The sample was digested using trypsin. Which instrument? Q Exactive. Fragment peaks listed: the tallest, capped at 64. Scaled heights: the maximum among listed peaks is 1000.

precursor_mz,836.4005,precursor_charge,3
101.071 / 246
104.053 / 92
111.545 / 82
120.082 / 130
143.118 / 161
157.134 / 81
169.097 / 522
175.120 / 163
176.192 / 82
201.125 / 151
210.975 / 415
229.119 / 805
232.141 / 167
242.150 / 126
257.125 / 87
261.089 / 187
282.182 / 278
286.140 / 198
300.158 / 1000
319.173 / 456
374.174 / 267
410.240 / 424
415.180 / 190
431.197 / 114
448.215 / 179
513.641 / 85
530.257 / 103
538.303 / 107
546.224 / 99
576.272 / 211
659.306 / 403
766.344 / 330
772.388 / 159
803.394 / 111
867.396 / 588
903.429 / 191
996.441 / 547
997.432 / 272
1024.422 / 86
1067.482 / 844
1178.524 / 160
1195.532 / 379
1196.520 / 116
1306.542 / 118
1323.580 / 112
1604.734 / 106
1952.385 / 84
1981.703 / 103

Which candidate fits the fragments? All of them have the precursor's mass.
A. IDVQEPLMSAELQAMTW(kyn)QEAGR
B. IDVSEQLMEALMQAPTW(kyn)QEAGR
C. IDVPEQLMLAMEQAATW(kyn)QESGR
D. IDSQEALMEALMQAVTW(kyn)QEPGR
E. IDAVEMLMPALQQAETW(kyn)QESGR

Pick E, IDAVEMLMPALQQAETW(kyn)QESGR. Per candidate, the matched b and y ions number 3 for A, 3 for B, 8 for C, 3 for D and 16 for E.

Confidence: 0.90
Fragment annotation:
101.07 → immonium Q
104.05 → immonium M
169.10 → int. PA
175.12 → y1
201.13 → a2
229.12 → b2
232.14 → y2
242.15 → int. LQ
257.13 → int. QQ
261.09 → int. EM
282.18 → int. PAL
286.14 → int. DAV
300.16 → b3
319.17 → y3
374.17 → int. EML
410.24 → int. PALQ
415.18 → int. DAVE
431.20 → int. AVEM
448.22 → y4
538.30 → int. PALQQ
576.27 → y5
659.31 → b6
766.34 → y6
772.39 → b7
867.40 → y7
903.43 → b8
996.44 → y8
1067.48 → y9
1178.52 → y10-NH3
1195.53 → y10
1323.58 → y11